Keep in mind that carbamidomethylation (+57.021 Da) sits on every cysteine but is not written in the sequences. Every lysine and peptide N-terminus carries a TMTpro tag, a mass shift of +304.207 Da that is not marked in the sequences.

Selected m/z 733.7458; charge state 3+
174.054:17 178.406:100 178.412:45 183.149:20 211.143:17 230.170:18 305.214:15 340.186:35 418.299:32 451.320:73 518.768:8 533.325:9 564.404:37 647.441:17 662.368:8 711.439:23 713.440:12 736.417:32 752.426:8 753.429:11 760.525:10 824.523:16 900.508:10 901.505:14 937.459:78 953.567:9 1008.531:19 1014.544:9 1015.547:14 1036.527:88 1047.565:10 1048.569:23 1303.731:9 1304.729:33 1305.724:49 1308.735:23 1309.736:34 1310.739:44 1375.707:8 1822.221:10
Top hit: LDEGW(+31.99)VPLEIM(+15.99)IK
Probability correct: 90%
Could also be: none
Molecular formula: C88[13C]14H165N17[15N]4O29S | Calculated mass: 2198.2154 Da | Precursor mass error: +0.1 ppm | Source protein: Lupus La protein (SSB, P05455) | Location: 42-54 | Order not shown by the fragments: G4-W5, P7-L8
Peak labels:
cleaved tag 305.214
int PLE 340.186
b1+ 418.299
y1+ 451.320
b2+ 533.325
y2+ 564.404
y3-CH4SO+ 647.441
b3+ 662.368
y3+ 711.439
y4-CH4SO+ 760.525
y4+ 824.523
b5+ 937.459
y5+ 953.567
a6+ 1008.531
b6+ 1036.527
b9+ 1375.707

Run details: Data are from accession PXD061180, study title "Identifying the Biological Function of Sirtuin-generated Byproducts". This one is from Homo sapiens. Experimental condition: strain: HCT116; material: cell lysate; extract: soluble fraction after 48-58 °C heat gradient; multiplexed treatments: water control, O-acetyl-ADP-ribose, ADP-ribose, nicotinamide, NAD, AMP (1 mM each). The protease here was trypsin. Acquired on Orbitrap Fusion Lumos with HCD.